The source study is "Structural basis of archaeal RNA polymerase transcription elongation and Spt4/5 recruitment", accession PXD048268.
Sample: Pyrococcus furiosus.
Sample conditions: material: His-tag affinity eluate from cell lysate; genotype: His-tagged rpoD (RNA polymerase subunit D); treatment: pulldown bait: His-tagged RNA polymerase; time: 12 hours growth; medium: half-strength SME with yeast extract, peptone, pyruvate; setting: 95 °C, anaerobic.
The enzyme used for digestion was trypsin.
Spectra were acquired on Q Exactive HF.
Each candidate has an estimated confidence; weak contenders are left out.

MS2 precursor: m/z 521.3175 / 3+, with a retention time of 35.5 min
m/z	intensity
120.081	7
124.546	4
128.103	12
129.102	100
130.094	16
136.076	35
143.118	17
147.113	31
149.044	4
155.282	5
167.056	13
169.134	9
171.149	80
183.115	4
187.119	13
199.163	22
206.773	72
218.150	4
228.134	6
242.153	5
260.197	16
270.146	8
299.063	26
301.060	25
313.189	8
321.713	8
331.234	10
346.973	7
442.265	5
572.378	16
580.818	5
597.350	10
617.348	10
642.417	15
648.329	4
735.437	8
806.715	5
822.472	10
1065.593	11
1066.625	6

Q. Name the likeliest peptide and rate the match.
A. VVGIKGSVSYLQALK
P(correct): 0.99

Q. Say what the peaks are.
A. 129.102 y1-H2O, 136.076 imm(Y), 147.113 y1, 171.149 a2, 260.197 y2, 313.189 internal LQA, 331.234 y3, 442.265 y4-NH3, 572.378 y5, 597.350 y11++, 735.437 y6, 822.472 y7, 1065.593 y10

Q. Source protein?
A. Uncharacterized protein (PFDSM3638_02810, A0A5C0XNQ3), residues 3 to 17.

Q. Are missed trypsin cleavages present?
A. 1 found, after K5.